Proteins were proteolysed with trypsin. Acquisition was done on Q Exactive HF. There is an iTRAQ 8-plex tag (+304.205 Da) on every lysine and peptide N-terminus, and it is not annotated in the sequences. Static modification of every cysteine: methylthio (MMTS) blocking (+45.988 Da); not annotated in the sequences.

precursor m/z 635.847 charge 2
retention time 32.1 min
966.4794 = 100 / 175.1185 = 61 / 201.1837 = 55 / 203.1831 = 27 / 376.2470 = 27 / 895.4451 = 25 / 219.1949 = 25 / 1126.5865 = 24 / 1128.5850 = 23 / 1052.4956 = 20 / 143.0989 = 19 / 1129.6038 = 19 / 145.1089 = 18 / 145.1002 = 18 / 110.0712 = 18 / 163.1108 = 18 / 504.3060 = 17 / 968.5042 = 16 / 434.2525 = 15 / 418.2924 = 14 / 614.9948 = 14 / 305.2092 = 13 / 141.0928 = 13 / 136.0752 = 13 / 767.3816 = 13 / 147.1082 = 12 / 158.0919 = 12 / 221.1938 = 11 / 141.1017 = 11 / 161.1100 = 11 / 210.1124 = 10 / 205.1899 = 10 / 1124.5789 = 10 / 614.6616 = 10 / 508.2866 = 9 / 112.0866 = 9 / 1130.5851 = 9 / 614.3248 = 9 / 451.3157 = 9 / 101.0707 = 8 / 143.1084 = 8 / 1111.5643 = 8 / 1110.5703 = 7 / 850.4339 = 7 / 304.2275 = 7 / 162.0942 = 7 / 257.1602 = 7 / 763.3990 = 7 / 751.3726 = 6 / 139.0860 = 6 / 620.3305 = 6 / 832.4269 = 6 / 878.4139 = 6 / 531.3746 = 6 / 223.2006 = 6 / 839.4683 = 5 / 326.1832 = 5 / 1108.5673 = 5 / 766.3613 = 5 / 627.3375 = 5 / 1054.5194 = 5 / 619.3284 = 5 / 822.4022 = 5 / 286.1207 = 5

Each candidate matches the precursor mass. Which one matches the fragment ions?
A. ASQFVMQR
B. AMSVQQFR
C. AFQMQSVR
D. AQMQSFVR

Result: D, AQMQSFVR. Match counts for b and y ions: 4 for A, 3 for B, 4 for C and 8 for D.

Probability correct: 0.99
Interpreted peaks:
175.1185: y1
508.2866: y4
767.3816: y6
895.4451: y7
376.2470: b1
504.3060: b2
763.3990: b4
850.4339: b5
158.0919: y1-NH3
257.1602: y2-NH3
878.4139: y7-NH3
832.4269: b5-H2O
627.3375: prec-NH3++
101.0707: imm Q
112.0866: imm R-NH3
305.2092: whole tag